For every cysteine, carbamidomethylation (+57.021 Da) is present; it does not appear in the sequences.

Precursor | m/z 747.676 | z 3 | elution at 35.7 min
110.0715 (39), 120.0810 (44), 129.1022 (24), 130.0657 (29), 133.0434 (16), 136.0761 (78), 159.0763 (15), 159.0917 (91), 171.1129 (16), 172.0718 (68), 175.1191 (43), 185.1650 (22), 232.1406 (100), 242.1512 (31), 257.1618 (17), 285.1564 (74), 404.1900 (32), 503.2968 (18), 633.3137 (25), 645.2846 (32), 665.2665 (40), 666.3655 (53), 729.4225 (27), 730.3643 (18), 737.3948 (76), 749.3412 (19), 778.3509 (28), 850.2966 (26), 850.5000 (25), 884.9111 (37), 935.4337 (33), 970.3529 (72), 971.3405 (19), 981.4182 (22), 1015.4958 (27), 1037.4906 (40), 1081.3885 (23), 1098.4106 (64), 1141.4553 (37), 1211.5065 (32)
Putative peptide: HSCIFPGQYNPSFISDESR (prob. 0.60); alternatively anything else (prob. 0.40)
Interpreted peaks: y1 175.1191 | y9 1037.4906 | b5 645.2846 | b17-H2O²⁺ 981.4182 | H immonium 110.0715 | F immonium 120.0810 | C(cam) immonium 133.0434 | Y immonium 136.0761

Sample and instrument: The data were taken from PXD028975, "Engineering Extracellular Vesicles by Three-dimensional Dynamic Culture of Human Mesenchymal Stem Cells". The sample originates from Homo sapiens. Sample details: strain: primary bone marrow mesenchymal stem cells; material: extracellular vesicles from conditioned medium; treatment: 3D dynamic aggregate culture; medium: alpha-MEM with 10% EV-depleted fetal bovine serum; extract: PEG precipitation, S-trap digest, high pH reversed-phase fractionation. The digest was prepared with trypsin. Spectra were acquired on Q Exactive HF.